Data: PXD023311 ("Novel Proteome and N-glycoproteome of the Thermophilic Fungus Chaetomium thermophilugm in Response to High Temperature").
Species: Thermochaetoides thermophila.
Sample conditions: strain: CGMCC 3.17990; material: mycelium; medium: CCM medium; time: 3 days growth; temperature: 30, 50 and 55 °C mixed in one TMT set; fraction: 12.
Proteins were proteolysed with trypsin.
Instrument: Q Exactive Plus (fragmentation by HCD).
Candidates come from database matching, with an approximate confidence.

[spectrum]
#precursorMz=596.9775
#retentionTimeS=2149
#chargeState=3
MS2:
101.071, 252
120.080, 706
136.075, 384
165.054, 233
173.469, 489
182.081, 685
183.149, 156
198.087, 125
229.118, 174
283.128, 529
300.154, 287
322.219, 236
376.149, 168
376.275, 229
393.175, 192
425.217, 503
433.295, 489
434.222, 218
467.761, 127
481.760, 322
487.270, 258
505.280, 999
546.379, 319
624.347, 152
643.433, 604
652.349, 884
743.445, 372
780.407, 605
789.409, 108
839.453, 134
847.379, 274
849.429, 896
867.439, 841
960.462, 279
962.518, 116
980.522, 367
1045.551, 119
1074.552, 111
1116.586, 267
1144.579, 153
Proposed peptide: [TMT6plex]-SSTFQSIIDAVQTY
Match confidence: 0.99
Alternatives: -
Mods: a TMT 6/10/11-plex tag on the N-terminus
Theoretical neutral mass: 1787.9144 Da
Matched intensity: 57%
Bond coverage: 7 of 13
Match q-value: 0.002
Organism: Chaetomium thermophilum
Neutral mass: 1787.911 Da
Cleavage: one end was not made by the enzyme
Fragment ions: 505.280 b3 | 849.429 b6-H2O | 652.349 b4 | 867.439 b6 | 120.080 imm F | 182.081 y1 | 780.407 b5 | 283.128 y2 | 136.075 imm Y | 980.522 b7 | 300.154 internal IDA | 487.270 b3-H2O | 101.071 imm Q | 393.175 y3-H2O | 229.118 internal ID | 962.518 b7-H2O